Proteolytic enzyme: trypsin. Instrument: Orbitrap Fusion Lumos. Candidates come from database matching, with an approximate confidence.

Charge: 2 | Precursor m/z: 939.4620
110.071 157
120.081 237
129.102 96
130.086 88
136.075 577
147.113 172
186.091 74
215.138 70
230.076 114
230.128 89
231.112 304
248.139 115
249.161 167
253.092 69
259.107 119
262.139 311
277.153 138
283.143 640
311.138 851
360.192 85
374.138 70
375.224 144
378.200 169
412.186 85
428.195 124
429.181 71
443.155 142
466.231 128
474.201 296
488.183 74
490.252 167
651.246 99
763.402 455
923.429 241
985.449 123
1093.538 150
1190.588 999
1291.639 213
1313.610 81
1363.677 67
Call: YFYITPGIC[+57.0215]PSLSTMK
Confidence in the match: 0.99
Runners-up: none in contention
Calculated monoisotopic mass: 1876.9103 Da
Explained intensity: 70%
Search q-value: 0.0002
Peaks accounted for: 120.08 is Imm-F; 129.10 is y1-H2O+; 130.09 is y1-NH3+; 136.08 is Imm-Y; 147.11 is y1+; 215.14 is IT internal; 249.16 is YI-CO internal; 277.15 is YI internal; 283.14 is a2+; 311.14 is b2+; 360.19 is YIT-H2O internal; 378.20 is YIT internal; 428.20 is PGIC[+57.0215] internal; 466.23 is y4+; 474.20 is b3+; 763.40 is y7+; 923.43 is y8+; 1093.54 is y10+; 1190.59 is y11+; 1291.64 is y12+